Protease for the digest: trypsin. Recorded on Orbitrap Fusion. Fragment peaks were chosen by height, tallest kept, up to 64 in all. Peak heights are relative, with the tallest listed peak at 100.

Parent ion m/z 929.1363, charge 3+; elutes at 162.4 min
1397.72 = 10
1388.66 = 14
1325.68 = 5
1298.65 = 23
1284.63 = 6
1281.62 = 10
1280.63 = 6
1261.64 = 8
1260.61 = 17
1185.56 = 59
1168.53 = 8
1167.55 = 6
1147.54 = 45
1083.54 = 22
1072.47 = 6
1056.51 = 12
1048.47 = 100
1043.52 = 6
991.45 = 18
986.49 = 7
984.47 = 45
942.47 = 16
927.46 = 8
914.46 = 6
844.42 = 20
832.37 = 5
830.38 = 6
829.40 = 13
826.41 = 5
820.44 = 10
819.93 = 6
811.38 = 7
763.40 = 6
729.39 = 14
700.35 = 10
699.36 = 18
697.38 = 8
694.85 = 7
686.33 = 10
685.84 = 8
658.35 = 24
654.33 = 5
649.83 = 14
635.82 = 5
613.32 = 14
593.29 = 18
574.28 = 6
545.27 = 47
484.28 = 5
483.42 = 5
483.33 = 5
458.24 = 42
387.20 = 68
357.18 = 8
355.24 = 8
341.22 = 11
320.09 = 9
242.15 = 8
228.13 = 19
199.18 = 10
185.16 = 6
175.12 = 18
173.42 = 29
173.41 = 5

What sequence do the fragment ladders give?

Precursor neutral mass is 2784.387 Da (m/z 929.1363, charge state 3+).

y ions, from the C-terminus, starting at water plus a proton (19.018):
y1 175.12: +156.10 = R
y3 387.20: +212.08 = a gap (could be D + P, in either order)
y4 458.24: +71.04 = A
y5 545.27: +87.03 = S
y6 658.35: +113.08 = L/I
y7 729.39: +71.04 = A
y8 844.42: +115.03 = D
y9 991.45: +147.03 = M(+15.99)
y10 1048.47: +57.02 = G
y11 1147.54: +99.07 = V
y12 1260.61: +113.07 = L/I
Delta mass, final y ion to intact peptide (MH+): 1524.78 = a gap, not read here

b ions, from the N-terminus, starting at a proton (1.007):
b? 355.24: +354.23 = a gap, not read here
b? 484.28: +129.04 = E
b? 613.32: +129.04 = E
b? 700.35: +87.03 = S
b? 829.40: +129.05 = E
b? 942.47: +113.07 = L/I
b? 1056.51: +114.04 = N
b? 1185.56: +129.05 = E
b? 1298.65: +113.09 = L/I
b? 1397.72: +99.07 = V

The complement of y 1260.61 lies 128.07 from b 1397.72: Q

Together the steps give [354.23 Da]EESELNELVQLVGM(ox)DALSA[212.08 Da]R, with each open stretch written as its mass. Mass does not tell L from I, so L stands for either.

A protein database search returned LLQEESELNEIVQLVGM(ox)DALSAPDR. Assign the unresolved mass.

LLQ weighs 354.227, for the gap of 354.23.
PD weighs 212.080, for the gap of 212.08.
Peptide mass: 2784.385 Da (calculated).

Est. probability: 99%
Ions assigned: 175.12 y(1) | 387.20 y(3) | 458.24 y(4) | 545.27 y(5) | 658.35 y(6) | 729.39 y(7) | 844.42 y(8) | 991.45 y(9) | 1048.47 y(10) | 1147.54 y(11) | 574.28 y(11) 2+ | 1260.61 y(12) | 694.85 y(13) 2+ | 1043.52 y(19) 2+ | 355.24 b(3) | 484.28 b(4) | 613.32 b(5) | 700.35 b(6) | 829.40 b(7) | 942.47 b(8) | 1056.51 b(9) | 1185.56 b(10) | 1298.65 b(11) | 1397.72 b(12) | 826.41 y(8)-H2O | 984.47 y(10)-CH4SO | 1083.54 y(11)-CH4SO | 685.84 y(13)-H2O 2+ | 686.33 y(13)-NH3 2+ | 811.38 b(7)-H2O | 1167.55 b(10)-H2O | 1168.53 b(10)-NH3 | 1280.63 b(11)-H2O | 1281.62 b(11)-NH3 | 199.18 a(2) | 228.13 int. LN | 242.15 int. LQ | 320.09 int. GM(ox)D | 341.22 int. IVQ | 357.18 int. ELN